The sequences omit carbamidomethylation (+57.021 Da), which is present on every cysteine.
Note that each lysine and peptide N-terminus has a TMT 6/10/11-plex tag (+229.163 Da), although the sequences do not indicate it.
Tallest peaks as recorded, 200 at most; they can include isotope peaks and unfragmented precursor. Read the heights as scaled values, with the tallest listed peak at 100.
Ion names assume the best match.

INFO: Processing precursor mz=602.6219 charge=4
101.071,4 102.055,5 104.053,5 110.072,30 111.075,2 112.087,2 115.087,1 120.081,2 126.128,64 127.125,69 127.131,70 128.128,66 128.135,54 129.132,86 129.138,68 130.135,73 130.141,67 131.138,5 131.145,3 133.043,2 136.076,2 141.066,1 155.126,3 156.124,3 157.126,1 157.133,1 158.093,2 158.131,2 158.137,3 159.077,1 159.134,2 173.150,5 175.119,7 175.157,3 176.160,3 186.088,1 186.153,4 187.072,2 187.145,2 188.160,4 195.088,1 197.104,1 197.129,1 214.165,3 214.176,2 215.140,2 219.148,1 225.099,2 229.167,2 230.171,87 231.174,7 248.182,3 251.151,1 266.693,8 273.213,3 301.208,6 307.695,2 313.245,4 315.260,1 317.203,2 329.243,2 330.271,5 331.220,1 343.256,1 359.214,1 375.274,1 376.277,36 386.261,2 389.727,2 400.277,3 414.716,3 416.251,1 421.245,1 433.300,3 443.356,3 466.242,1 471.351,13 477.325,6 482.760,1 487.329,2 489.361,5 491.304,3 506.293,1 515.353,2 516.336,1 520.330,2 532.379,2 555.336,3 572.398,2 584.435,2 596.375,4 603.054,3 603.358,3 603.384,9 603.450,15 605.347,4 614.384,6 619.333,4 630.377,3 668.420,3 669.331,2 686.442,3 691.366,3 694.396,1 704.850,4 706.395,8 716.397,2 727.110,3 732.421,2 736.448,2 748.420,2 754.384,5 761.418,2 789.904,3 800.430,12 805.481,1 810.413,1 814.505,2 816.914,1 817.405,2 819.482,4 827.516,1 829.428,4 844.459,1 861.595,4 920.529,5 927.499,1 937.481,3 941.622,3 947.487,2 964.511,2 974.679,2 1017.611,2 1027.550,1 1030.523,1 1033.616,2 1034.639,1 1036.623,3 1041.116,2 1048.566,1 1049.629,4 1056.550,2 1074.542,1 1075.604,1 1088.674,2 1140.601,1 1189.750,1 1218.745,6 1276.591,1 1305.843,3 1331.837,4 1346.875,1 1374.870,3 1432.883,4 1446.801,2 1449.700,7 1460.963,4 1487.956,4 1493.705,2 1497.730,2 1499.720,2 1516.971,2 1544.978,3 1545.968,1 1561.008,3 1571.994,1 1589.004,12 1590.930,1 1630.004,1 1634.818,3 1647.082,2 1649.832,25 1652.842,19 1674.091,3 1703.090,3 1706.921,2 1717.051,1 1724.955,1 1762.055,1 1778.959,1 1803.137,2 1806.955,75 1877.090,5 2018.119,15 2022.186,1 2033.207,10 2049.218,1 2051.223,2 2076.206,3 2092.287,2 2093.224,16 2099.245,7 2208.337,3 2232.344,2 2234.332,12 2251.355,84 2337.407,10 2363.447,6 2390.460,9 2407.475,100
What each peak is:
126.13,tag reporter
127.13,tag reporter
127.13,tag reporter
128.13,tag reporter
128.14,tag reporter
129.13,tag reporter
129.14,tag reporter
130.14,tag reporter
130.14,tag reporter
131.14,tag reporter
131.15,tag reporter
230.17,whole tag
231.17,whole tag isotope
317.20,b1
376.28,y1
491.30,y2
605.35,y3
706.40,y4
819.48,y5
920.53,y6
1017.61,b6
1033.62,y7
1346.88,a7
1374.87,b7
1487.96,b8
1561.01,a9
1589.00,b9
1803.14,b11
2407.48,p
Best candidate: STGKANKITITNDK
Confidence in the match: fairly high, 90%
Modifications: only the fixed ones | Monoisotopic mass: 2406.4617 Da | Error: -1.4 ppm | Bonds covered: 9 of 13 | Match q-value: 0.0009 | Precursor neutral mass: 2406.458 Da | Residues whose order the peaks leave open: T2-N6

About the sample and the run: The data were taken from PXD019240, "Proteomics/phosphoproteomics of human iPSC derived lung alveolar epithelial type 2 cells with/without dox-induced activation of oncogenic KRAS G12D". Sample: Homo sapiens. Conditions of this sample: strain: iPSC line with NKX2-1 GFP and SFTPC tdTomato reporters; material: iPSC-derived alveolar epithelial type 2 cells; genotype: doxycycline-inducible KRAS G12D in AAVS1; extract: whole proteome; tmt mix: doxycycline vs vehicle. Proteins were digested with trypsin. The mass spectrometer was Q Exactive HF-X. Peaks come from MaxQuant's processed lists, in which most multiply charged fragments are given as 1+.